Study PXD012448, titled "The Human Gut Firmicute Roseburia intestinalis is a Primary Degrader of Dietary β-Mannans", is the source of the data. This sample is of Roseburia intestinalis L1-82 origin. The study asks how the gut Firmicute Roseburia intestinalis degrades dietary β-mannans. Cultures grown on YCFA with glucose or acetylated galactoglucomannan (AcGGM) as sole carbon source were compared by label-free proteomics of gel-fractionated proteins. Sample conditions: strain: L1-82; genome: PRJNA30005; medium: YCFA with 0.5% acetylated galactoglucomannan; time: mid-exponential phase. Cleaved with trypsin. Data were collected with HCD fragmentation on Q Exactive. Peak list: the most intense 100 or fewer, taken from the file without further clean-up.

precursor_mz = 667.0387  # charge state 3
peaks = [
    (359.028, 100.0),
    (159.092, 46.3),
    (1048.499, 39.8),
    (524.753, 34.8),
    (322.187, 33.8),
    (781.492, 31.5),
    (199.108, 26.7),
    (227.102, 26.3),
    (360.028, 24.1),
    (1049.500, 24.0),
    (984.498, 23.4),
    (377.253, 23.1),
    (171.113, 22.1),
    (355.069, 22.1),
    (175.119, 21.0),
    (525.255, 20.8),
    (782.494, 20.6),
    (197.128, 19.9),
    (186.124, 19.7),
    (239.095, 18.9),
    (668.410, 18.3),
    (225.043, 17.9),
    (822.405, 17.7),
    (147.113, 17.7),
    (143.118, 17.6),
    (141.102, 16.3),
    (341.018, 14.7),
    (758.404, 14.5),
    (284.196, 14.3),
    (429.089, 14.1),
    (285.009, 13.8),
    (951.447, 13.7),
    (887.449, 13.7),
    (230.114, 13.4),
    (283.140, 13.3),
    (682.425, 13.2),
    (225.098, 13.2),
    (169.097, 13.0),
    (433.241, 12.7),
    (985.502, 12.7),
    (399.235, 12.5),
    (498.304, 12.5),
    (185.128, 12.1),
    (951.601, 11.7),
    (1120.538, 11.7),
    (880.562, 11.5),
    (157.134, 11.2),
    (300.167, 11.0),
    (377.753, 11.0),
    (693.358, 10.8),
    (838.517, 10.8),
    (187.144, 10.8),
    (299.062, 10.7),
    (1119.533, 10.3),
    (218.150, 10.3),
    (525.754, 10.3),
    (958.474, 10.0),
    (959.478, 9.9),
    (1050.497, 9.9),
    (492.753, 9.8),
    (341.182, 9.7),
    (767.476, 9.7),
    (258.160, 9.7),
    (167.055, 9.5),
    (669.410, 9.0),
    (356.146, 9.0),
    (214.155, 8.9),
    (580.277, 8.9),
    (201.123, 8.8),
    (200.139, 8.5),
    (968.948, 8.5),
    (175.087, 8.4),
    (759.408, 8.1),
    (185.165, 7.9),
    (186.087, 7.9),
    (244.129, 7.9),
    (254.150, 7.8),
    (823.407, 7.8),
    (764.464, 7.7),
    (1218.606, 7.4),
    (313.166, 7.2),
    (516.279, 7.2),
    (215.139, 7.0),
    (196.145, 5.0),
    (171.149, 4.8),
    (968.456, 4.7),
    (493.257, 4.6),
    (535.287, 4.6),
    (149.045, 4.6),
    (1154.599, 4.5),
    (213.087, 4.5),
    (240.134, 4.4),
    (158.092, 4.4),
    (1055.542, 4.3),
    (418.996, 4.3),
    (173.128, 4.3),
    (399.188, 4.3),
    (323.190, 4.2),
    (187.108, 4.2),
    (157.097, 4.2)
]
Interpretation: IGLVNK(cam)VVAPEELM(ox)NTAK (toss-up, 60%) / (cam)-IGLVNKVVAPEELM(ox)NTAK (long shot, 5%)
These differ only in where the modification sits.
Fragment annotation (first sequence): {"1048.499": "y9", "524.753": "y9^2", "781.492": "b7", "1049.500": "y9 13C", "984.498": "y9-CH4SO", "171.113": "b2", "525.255": "y9^2 13C", "782.494": "b7 13C", "822.405": "y7", "147.113": "y1", "143.118": "a2", "758.404": "y7-CH4SO", "284.196": "b3", "951.447": "y8", "887.449": "y8-CH4SO", "682.425": "b6", "433.241": "y4", "985.502": "y9-CH4SO 13C", "399.235": "internal VNK(cam)", "498.304": "internal VNK(cam)V", "951.601": "b9", "1120.538": "y10 13C", "880.562": "b8", "693.358": "y6", "1119.533": "y10", "218.150": "y2", "525.754": "y9^2 13C2", "1050.497": "y9 13C2", "492.753": "y9-CH4SO^2", "356.146": "internal PEE", "580.277": "y5", "201.123": "y2-NH3", "200.139": "y2-H2O", "759.408": "y7-CH4SO 13C", "823.407": "y7 13C", "764.464": "b7-NH3", "1218.606": "y11", "516.279": "y5-CH4SO", "493.257": "y9-CH4SO^2 13C", "1154.599": "y11-CH4SO", "1055.542": "y10-CH4SO"}